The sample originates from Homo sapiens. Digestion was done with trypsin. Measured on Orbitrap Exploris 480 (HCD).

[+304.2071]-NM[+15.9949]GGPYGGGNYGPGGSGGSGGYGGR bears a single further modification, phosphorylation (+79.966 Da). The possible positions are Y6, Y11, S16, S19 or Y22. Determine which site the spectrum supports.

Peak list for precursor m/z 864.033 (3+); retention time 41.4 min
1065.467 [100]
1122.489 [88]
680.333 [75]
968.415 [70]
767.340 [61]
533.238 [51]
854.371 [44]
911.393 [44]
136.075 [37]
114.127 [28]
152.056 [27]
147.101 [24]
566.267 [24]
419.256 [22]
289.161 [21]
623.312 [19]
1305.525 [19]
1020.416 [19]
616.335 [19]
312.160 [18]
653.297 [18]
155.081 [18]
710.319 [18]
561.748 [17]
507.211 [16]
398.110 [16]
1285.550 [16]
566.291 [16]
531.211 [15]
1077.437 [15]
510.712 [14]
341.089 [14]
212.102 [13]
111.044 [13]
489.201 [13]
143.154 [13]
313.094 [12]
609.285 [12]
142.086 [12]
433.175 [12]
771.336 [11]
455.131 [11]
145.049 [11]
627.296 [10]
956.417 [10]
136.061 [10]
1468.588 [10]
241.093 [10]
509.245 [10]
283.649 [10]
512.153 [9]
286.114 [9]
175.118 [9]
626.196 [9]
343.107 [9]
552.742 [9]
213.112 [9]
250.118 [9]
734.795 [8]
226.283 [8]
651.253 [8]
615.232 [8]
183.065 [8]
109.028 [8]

The modification is located at Y6, i.e. [+304.2071]-NM[+15.9949]GGPY[+79.9663]GGGNYGPGGSGGSGGYGGR. b6 at 1020.416, y15 at 1285.550 and b10 at 1305.525 can be explained by Y6 but not by Y11. The ion evidence from y12 at 968.415, y13 at 1065.467 and y14 at 1122.489 matches a modified Y6 and not a modification on S16. On the basis of y12 at 968.415, y13 at 1065.467 and y14 at 1122.489, the site that fits is Y6, not S19.

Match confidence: 0.99
Annotated peaks: y13 1065.47, y14 1122.49, b4 680.33, y12 968.42, y9 767.34, y13 2+ 533.24, y10 854.37, y11 911.39, imm(Y) 136.08, y6 566.27, b1 419.26, y3 289.16, b3 623.31, b10 1305.53, b6 1020.42, b4-CH4SO 616.34, y7 653.30, internal GP 155.08, y8 710.32, y14 2+ 561.75, internal GPY[+79.9663] 398.11, y15 1285.55, b2 566.29, b7 1077.44, internal PY[+79.9663] 341.09, internal GGP 212.10, internal PY[+79.9663]-CO 313.09, internal GGPY[+79.9663] 455.13, b6-CH4SO 956.42, b11 1468.59, y5 509.25, internal PY[+79.9663]GGG 512.15, internal GGGN 286.11, y1 175.12, internal PY[+79.9663]GGGN 626.20, y14-H2O 2+ 552.74